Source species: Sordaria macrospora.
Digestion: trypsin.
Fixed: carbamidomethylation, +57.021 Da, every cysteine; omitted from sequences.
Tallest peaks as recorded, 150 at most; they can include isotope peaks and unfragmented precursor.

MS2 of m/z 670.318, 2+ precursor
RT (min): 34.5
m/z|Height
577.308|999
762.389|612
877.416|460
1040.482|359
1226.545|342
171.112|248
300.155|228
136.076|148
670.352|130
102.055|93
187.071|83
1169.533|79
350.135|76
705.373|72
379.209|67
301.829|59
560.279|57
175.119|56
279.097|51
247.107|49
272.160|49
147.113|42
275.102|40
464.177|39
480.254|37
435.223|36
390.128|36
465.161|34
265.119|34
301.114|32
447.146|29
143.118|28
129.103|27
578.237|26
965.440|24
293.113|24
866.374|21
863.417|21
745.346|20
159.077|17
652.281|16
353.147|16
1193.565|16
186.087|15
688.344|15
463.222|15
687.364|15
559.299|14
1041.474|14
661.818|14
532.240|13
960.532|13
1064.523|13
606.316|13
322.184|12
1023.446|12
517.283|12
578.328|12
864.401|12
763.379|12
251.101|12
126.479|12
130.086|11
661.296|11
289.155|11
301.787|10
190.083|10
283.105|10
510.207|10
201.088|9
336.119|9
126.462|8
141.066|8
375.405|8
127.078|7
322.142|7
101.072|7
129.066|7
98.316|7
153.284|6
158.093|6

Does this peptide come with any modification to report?
None.

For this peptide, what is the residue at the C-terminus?
Arginine [R].

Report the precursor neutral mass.
1338.621 Da, calculated as (m/z − 1.00728) × 2.

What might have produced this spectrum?
IGEYDGQPTGFR
Confidence in the match: confident, 99%

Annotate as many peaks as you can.
y1 +R: 175.119
y2 +F: 322.184
y3 +G: 379.209
y4 +T: 480.254
y5 +P: 577.308
y6 +Q: 705.373
y7 +G: 762.389
y8 +D: 877.416
y9 +Y: 1040.482
y10 +E: 1169.533
y11 +G: 1226.545
b2 +IG: 171.112
b3 +E: 300.155
b4 +Y: 463.222
b5 +D: 578.237
y1-NH3: 158.093
y5-H2O: 559.299
y5-NH3: 560.279
y6-H2O: 687.364
y6-NH3: 688.344
y9-NH3: 1023.446
a2: 143.118
a3: 272.160
a4: 435.223
internal TG-H2O: 141.066
internal TG: 159.077
internal GQ: 186.087
internal GE: 187.071
internal YD-CO: 251.101
internal EY-CO: 265.119
internal EY-H2O: 275.102
internal YD: 279.097
internal EY: 293.113
internal DGQ: 301.114
internal YDG: 336.119
internal GEY: 350.135
internal YDGQ: 464.177
internal GEYD: 465.161
imm. Q: 101.072
imm. E: 102.055
imm. Y: 136.076

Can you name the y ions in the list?
y1, y2, y3, y4, y5, y6, y7, y8, y9, y10 and y11.

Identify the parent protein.
Rhamnogalacturonate lyase (SMACR_03311, A0A8S9A4P0), residues 378 to 389.

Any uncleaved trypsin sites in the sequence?
No site was missed.

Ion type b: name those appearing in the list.
b2, b3, b4 and b5.